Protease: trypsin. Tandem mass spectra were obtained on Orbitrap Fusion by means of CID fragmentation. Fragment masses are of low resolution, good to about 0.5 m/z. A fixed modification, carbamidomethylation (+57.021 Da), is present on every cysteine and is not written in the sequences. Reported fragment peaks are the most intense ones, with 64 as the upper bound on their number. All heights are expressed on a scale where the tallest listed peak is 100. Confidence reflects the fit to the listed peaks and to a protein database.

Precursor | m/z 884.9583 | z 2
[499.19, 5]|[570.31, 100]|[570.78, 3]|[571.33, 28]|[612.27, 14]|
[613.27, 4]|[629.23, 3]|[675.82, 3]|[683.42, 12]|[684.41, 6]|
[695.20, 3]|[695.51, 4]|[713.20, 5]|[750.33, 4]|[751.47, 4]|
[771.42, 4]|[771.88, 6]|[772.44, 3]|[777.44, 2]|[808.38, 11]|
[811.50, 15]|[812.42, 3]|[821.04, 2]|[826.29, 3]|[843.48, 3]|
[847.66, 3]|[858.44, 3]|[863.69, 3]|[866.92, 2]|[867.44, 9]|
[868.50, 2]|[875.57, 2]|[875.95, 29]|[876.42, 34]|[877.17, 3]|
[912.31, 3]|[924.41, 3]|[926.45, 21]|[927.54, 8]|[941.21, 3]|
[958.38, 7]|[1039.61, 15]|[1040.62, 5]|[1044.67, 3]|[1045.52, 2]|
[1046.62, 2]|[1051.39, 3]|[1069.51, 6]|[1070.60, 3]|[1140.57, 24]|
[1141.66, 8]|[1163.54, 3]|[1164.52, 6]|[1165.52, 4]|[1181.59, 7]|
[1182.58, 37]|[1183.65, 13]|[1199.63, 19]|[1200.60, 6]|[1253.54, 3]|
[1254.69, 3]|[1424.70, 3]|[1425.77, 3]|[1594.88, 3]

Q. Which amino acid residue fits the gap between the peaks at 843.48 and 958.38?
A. The observed gap, 114.90, agrees with the residue mass of aspartate (D), 115.03.

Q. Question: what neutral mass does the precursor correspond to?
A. Neutral mass: 1767.902 Da; formula: (m/z − 1.00728) × 2.

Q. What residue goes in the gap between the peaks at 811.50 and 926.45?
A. The observed gap, 114.95, agrees with the residue mass of aspartate (D), 115.03.

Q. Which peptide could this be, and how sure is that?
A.
#1 QSEGNLTLDQIPNALR [99%]

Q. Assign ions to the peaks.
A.
b5-NH3 499.19
y5 570.31
y10(2+) 570.78
b6-NH3 612.27
b6-NH3 iso1 613.27
b6 629.23
y6 683.42
b7-NH3 713.20
y14(2+) 777.44
y7 811.50
y7 iso1 812.42
y15(2+) 821.04
b8-NH3 826.29
b8 843.48
p-H2O(2+) 876.42
y8 926.45
y8 iso1 927.54
b9 958.38
y9 1039.61
y9 iso1 1040.62
b10-NH3 1069.51
b10-NH3 iso1 1070.60
y10 1140.57
y10 iso1 1141.66
b11-H2O 1181.59
b11-NH3 1182.58
b11-NH3 iso1 1183.65
b11 1199.63
b11 iso1 1200.60
y13 1424.70
y13 iso1 1425.77
b15 1594.88

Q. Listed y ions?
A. y5, y6, y7, y8, y9, y10, y13, y14 and y15.

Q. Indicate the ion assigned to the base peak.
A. It is y5 at m/z 570.31: the last 5 residues (PNALR), charge 1+.